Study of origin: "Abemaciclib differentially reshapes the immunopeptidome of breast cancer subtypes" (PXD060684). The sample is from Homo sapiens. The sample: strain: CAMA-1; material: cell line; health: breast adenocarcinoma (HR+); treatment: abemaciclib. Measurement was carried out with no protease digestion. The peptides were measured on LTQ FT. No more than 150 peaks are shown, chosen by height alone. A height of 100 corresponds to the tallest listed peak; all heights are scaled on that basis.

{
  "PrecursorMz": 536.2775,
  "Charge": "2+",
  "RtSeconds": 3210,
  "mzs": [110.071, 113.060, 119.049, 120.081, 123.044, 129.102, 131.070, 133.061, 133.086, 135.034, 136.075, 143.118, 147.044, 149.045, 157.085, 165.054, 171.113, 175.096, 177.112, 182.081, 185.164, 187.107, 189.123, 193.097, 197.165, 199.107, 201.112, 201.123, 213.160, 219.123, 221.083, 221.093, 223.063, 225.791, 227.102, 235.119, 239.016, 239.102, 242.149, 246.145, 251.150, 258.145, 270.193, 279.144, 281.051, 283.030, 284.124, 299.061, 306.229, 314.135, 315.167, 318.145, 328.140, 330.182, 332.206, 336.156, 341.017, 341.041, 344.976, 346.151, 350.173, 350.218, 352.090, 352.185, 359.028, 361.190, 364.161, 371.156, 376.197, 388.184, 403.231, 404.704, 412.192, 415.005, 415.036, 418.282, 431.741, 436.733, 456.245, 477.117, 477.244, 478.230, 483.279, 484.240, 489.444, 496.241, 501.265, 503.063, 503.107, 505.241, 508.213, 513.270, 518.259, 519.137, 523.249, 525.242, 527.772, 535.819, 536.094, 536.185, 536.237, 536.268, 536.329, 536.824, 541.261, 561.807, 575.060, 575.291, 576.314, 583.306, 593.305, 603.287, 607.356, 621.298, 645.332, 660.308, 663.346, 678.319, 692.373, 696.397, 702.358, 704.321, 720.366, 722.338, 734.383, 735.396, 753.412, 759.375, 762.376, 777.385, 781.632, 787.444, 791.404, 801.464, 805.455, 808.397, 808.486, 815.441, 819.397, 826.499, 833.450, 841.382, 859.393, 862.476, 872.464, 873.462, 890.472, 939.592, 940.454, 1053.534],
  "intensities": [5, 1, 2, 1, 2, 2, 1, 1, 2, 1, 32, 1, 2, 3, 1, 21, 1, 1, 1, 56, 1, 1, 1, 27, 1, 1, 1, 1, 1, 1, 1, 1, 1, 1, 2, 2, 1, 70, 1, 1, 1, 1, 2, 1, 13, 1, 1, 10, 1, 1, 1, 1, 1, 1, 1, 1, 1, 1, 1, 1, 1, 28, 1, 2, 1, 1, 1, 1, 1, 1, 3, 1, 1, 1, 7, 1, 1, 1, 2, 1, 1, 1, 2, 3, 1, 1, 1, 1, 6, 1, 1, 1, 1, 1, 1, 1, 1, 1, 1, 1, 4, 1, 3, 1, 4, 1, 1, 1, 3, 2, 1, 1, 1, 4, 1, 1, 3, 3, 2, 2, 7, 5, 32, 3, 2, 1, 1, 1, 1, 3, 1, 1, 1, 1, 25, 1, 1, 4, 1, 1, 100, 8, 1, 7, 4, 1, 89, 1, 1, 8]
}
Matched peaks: 182.081 = y1 +Y; 239.102 = y2 +G; 352.185 = y3 +L; 496.241 = y5 +SG; 722.338 = y7 +PE; 859.393 = y8 +H; 213.160 = b2 +VL; 350.218 = b3 +H; 576.314 = b5 +PE; 663.346 = b6 +S; 720.366 = b7 +G; 833.450 = b8 +L; 890.472 = b9 +G; 221.093 = y2-18; 478.230 = y5-18; 704.321 = y7-18; 841.382 = y8-18; 332.206 = b3-18; 645.332 = b6-18; 702.358 = b7-18; 815.441 = b8-18; 872.464 = b9-18; 436.733 = b9-18^2; 185.164 = a2; 692.373 = a7; 805.455 = a8; 862.476 = a9; 143.118 = GL-28 internal; 171.113 = GL internal; 199.107 = PE-28 internal; 227.102 = PE internal; 235.119 = HP internal; 251.150 = LH internal; 258.145 = SGL internal; 314.135 = PES internal; 315.167 = SGLG internal; 346.151 = HPE-18 internal; 364.161 = HPE internal; 371.156 = PESG internal; 477.244 = LHPE internal; 484.240 = PESGL internal; 541.261 = PESGLG internal; 110.071 = imm H; 136.075 = imm Y; 873.462 = b9-18 iso1
Assignment: VLHPESGLGY
Posterior probability: 99%
Modifications: none; Theoretical neutral mass: 1070.5397 Da; Error: +0.7 ppm; Explained intensity: 73%; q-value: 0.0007; Species: Homo sapiens; Order taken from the database: V1-L2, P4-E5